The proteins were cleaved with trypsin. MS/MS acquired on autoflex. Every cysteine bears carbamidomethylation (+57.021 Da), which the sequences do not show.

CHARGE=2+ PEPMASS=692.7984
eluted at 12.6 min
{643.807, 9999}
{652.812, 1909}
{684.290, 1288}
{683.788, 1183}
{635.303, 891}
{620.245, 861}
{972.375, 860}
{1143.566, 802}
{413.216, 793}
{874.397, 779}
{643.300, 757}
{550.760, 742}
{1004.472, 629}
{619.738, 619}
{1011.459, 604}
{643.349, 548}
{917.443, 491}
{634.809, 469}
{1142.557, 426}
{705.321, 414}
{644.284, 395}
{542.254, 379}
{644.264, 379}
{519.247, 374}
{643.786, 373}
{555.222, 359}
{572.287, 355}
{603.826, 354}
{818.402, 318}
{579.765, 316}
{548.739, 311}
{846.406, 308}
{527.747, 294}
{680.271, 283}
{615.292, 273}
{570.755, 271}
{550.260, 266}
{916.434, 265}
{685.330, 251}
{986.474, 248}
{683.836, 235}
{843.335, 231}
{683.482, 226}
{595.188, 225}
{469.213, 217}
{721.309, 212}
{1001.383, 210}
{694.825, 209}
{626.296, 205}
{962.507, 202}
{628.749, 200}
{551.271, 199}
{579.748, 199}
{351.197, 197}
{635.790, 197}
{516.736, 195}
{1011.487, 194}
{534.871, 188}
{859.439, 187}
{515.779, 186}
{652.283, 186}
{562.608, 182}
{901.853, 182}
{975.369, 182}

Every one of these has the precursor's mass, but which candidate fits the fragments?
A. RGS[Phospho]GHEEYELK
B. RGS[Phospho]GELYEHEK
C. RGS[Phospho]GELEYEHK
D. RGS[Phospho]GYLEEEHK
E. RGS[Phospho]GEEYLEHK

The answer is B.

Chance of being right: 0.99
Ion assignments:
mz,ion
413.216,y3
469.213,b5-H3PO4
542.254,y4
555.222,b9²⁺
570.755,b10-H3PO4²⁺
619.738,b10²⁺
620.245,b10²⁺ iso1
643.807,precursor-H3PO4²⁺
652.283,a6
680.271,b6
683.788,precursor-H2O²⁺
684.290,precursor-NH3²⁺
705.321,y5
818.402,y6
843.335,b7
874.397,b8-H3PO4
972.375,b8
1004.472,y8
1011.459,b9-H3PO4